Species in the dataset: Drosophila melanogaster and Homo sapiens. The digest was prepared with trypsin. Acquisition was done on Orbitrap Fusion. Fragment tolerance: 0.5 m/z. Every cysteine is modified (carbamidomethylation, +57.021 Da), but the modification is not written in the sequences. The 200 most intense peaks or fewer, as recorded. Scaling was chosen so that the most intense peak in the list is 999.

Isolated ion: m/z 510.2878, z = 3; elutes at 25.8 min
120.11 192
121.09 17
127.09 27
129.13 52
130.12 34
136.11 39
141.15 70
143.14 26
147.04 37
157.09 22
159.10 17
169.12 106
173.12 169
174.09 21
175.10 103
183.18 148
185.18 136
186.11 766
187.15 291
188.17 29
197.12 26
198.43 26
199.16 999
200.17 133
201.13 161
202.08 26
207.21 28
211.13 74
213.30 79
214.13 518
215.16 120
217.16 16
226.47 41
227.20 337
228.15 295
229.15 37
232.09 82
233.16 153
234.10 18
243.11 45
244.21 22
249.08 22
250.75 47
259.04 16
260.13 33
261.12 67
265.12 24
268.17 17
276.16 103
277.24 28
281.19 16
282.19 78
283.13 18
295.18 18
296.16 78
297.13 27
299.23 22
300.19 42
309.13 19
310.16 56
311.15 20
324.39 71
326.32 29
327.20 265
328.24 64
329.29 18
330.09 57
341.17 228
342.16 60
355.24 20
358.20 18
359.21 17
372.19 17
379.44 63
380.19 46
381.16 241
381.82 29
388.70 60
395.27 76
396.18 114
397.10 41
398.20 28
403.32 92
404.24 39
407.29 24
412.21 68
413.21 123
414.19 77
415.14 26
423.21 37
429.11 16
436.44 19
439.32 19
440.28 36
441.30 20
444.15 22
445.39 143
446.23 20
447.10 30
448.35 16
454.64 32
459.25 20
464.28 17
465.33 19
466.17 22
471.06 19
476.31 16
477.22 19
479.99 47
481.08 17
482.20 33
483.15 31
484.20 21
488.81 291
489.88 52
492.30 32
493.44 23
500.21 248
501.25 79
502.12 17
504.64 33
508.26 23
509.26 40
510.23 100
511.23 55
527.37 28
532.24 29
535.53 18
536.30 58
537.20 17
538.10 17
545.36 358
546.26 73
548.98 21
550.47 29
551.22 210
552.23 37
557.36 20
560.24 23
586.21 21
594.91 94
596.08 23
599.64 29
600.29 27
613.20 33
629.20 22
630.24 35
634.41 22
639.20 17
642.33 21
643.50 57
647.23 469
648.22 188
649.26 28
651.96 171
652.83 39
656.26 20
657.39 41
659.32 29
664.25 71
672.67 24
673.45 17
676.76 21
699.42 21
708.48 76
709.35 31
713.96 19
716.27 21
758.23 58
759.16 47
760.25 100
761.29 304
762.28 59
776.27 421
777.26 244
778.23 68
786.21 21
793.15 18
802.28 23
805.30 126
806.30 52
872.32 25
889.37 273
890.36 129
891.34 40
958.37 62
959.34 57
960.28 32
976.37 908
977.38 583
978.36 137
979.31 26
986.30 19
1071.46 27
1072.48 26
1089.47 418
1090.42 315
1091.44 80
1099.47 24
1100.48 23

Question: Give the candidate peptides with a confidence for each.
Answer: LLNVISLEFSHTR - almost certain

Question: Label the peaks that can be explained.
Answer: {"175.10": "y1", "276.16": "y2", "413.21": "y3", "500.21": "y4", "647.23": "y5", "776.27": "y6", "889.37": "y7", "445.39": "y7^2", "976.37": "y8", "488.81": "y8^2", "1089.47": "y9", "545.36": "y9^2", "594.91": "y10^2", "651.96": "y11^2", "227.20": "b2", "341.17": "b3", "440.28": "b4", "199.16": "a2", "120.11": "immonium F", "501.25": "y4 M+1", "648.22": "y5 M+1", "777.26": "y6 M+1", "890.36": "y7 M+1", "977.38": "y8 M+1", "1090.42": "y9 M+1"}

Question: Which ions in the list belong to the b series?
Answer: b2, b3 and b4.

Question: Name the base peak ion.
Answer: The m/z 199.16 peak is a2, meaning the first 2 residues (LL), charge 1+, minus CO.

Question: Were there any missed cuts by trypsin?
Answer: There are none.

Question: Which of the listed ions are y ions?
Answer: y1, y2, y3, y4, y5, y6, y7, y8, y9, y10 and y11.